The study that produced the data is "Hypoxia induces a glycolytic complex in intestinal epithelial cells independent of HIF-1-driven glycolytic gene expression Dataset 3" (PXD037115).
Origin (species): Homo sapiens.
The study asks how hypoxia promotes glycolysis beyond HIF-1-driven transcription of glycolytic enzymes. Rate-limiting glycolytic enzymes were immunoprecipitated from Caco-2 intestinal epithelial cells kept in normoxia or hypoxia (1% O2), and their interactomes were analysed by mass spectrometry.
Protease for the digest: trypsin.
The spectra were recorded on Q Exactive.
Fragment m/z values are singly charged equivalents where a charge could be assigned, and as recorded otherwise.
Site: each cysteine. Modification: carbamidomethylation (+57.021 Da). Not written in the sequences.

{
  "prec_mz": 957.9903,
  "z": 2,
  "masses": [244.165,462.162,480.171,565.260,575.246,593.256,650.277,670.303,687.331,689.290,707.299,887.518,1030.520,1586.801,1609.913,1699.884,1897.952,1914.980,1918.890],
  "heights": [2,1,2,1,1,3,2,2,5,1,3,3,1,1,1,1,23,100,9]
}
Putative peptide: QSLKDDPSQSANLLAEAK (prob. 60%) / another sequence or form (prob. 40%)
Measured neutral mass: 1913.966 Da
Peak labels: {"670.303": "b6-NH3", "687.331": "b6", "1586.801": "y15", "1699.884": "y16", "1914.980": "precursor"}